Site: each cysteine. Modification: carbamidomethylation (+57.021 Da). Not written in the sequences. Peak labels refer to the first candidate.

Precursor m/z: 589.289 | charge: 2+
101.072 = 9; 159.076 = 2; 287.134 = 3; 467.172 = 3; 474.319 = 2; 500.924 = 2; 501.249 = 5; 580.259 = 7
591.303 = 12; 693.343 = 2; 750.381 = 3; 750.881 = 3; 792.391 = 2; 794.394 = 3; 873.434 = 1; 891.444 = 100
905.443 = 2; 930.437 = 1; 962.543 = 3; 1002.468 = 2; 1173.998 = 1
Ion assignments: 467.172 = y3 +CCK, 580.259 = y4 +I, 693.343 = y5 +L, 794.394 = y6 +T, 891.444 = y7 +P, 159.076 = b2 +SA, 287.134 = b3 +Q, 873.434 = y7-H2O, 1002.468 = y8-NH3, 501.249 = y8-H2O++, 101.072 = immonium Q
Top hit: SAQPTLICCK
Probability: 99%
Modifications: only the fixed ones; Monoisotopic mass: 1176.5631 Da; Explained intensity: 82%; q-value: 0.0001; Measured neutral mass: 1176.563 Da

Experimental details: Sample origin: Pseudomonas fluorescens. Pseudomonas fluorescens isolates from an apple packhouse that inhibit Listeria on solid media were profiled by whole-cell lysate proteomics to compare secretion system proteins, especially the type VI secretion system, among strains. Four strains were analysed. Recorded for this sample: material: cells; medium: BHI broth; time: 24 h growth; extract: whole-cell lysate, tryptic digest. Proteins were cut into peptides with trypsin. For these measurements the instrument was TripleTOF 6600.